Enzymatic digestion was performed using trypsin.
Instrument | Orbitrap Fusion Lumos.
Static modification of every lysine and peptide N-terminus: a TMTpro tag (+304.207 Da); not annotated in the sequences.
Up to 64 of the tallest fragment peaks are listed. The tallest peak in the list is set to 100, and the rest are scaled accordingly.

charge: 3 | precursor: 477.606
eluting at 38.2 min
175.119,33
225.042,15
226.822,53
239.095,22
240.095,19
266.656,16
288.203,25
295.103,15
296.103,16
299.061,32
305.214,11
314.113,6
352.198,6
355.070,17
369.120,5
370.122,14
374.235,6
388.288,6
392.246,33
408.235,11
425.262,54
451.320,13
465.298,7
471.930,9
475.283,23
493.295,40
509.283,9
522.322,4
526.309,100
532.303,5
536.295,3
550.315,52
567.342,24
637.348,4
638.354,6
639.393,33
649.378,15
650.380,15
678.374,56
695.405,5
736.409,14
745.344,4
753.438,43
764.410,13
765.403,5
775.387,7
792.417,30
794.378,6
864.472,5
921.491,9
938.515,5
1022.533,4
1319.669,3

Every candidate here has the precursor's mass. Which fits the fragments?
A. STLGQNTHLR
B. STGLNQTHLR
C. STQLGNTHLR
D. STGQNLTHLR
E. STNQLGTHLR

D, STGQNLTHLR. The counts of b and y ions that match are 7 for A, 8 for B, 7 for C, 12 for D and 7 for E.

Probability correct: 99%
Ions assigned:
  175.119 y1
  288.203 y2
  425.262 y3
  526.309 y4
  639.393 y5
  753.438 y6
  938.515 y8
  392.246 b1
  493.295 b2
  550.315 b3
  678.374 b4
  792.417 b5
  408.235 y3-NH3
  509.283 y4-NH3
  736.409 y6-NH3
  864.472 y7-NH3
  921.491 y8-NH3
  1022.533 y9-NH3
  475.283 b2-H2O
  532.303 b3-H2O
  775.387 b5-NH3
  465.298 a2
  522.322 a3
  650.380 a4
  471.930 prec-NH3+++
  352.198 LTH internal
  305.214 tag ion